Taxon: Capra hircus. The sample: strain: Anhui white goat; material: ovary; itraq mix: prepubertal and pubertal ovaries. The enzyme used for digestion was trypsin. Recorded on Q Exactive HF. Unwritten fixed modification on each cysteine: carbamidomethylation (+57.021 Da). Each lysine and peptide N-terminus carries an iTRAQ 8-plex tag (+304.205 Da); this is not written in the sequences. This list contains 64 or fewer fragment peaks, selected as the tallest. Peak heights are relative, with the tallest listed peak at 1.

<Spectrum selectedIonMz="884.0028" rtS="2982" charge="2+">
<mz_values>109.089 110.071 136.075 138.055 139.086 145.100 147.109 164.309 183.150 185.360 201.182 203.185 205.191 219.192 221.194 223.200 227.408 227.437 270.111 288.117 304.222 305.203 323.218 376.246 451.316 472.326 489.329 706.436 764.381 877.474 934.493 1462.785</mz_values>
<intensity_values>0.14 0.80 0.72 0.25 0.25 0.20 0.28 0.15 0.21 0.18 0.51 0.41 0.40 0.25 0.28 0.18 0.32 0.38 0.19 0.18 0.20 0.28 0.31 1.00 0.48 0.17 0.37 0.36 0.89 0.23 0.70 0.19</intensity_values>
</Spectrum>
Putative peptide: ALCDLGPWVK
Match confidence: 99%
Modified residues: only the fixed ones | Chemical formula: C67[13C]14H131N19[15N]2O20S | Calculated monoisotopic mass: 1766.0010 Da | Error: -5.6 ppm | Share of listed intensity explained: 32% | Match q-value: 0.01 | Precursor neutral mass: 1765.991 Da | Order not fixed by the main ion series: C3-D4, P7-V9
Ion assignments: b1 at 376.25; y1 at 451.32; b2 at 489.33; b4 at 764.38; b5 at 877.47; b6 at 934.49